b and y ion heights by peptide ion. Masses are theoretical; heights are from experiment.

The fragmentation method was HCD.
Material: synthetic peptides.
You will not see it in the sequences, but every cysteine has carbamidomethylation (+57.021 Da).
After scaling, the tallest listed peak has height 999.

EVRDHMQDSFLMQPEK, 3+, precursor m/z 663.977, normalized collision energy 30
373.2082(999) [y3] 637.3052(659) [b5] 506.2193(549) [b8++] 679.8115(539) [b11++] 623.2695(480) [b10++] 549.7353(460) [b9++]
448.7058(400) [b7++] 632.3073(370) [y5] 1094.5187(360) [y9] 745.3913(340) [y6] 768.3458(280) [b6] 979.4918(250) [y8]
809.3610(230) [b13++] 892.4597(210) [y7] 147.1128(200) [y1] 319.1562(200) [b5++] 384.6765(180) [b6++] 1222.5773(130) [y10]
501.2667(110) [y4] 745.8420(100) [y12++] 276.1554(70) [y2] 500.2463(70) [b4] 1011.4313(60) [b8] 1245.5317(50) [b10]
1098.4633(40) [b9] 677.3125(20) [y11++] 881.4060(20) [y14++] 896.4043(20) [b7] 1358.6157(20) [b11] 611.7922(10) [y10++]

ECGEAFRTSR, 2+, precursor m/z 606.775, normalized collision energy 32
542.2537(999) [y9++] 369.2063(390) [y6++] 175.1190(310) [y1] 363.1987(170) [y3] 1038.4309(160) [b9] 290.0805(140) [b2]
462.2383(120) [y8++] 262.1510(90) [y2] 347.1020(80) [b3] 923.4694(60) [y8] 737.4053(50) [y6] 850.3512(50) [b7]
333.6877(30) [y5++] 433.7276(30) [y7++] 476.1446(30) [b4] 666.3682(30) [y5] 951.3989(20) [b8] 519.2997(10) [y4]
547.1817(10) [b5]

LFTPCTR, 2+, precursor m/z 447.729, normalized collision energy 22
634.2977(999) [y5] 533.2501(789) [y4] 261.1598(509) [b2] 317.6525(260) [y5++] 362.2074(230) [b3] 781.3661(150) [y6]
267.1287(120) [y4++] 436.1973(30) [y3] 391.1867(20) [y6++]

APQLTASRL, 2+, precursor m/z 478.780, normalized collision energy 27
443.2613(999) [y8++] 547.3198(519) [y5] 660.4039(450) [y6] 788.4625(330) [y7] 446.2722(180) [y4] 169.0972(140) [b2]
297.1557(100) [b3] 410.2398(90) [b4] 375.2350(70) [y3] 274.1635(30) [y5++] 394.7349(30) [y7++] 413.2325(30) [b8++]
511.2875(20) [b5] 885.5153(20) [y8] 288.2030(10) [y2]

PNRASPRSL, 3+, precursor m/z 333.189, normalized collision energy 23
450.7541(999) [y8++] 472.2878(172) [y4] 263.6403(69) [b5++] 393.7327(57) [y7++] 433.7332(34) [b8++] 184.6057(23) [b3++]
220.1242(23) [b4++] 236.6475(23) [y4++] 559.3198(23) [y5] 630.3569(23) [y6] 526.2732(11) [b5]

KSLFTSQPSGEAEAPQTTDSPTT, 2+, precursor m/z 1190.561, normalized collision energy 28
318.1660(999) [y3] 947.4316(969) [y9] 792.4250(619) [b7] 1433.6907(410) [b14] 405.1980(260) [y4] 1018.4688(260) [y10]
722.3203(180) [y7] 1362.6536(170) [b13] 1162.5739(120) [b11] 1233.6110(100) [b12] 621.2726(90) [y6] 476.2867(80) [b4]
577.3344(80) [b5] 976.5098(80) [b9] 664.3665(70) [b6] 221.1132(60) [y2] 1031.9818(60) [b20++] 880.4285(50) [b17++]
520.2249(40) [y5] 988.4658(40) [b19++] 1218.5485(40) [y12] 930.9523(30) [b18++] 1033.5312(30) [b10] 1131.0321(30) [b22++]
1147.5114(30) [y11] 1588.6973(30) [y16] 329.2183(20) [b3] 717.3490(20) [b14++] 829.9047(20) [b16++] 889.4778(20) [b8]
1080.5082(20) [b21++] 1658.8020(20) [b16]

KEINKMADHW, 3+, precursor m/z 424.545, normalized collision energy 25
528.2201(999) [y4] 572.2662(649) [y9++] 534.2687(616) [b9++] 659.2606(583) [y5] 205.0972(450) [y1] 613.3668(316) [b5]
507.7449(300) [y8++] 342.1561(233) [y2] 330.1339(166) [y5++] 371.2289(133) [b3] 451.2029(133) [y7++] 457.1830(133) [y3]
372.7073(117) [b6++] 394.1814(100) [y6++] 485.2718(83) [b4] 243.1396(50) [b4++] 787.3556(50) [y6] 901.3985(50) [y7]
258.1448(33) [b2] 465.7393(33) [b8++] 408.2258(17) [b7++]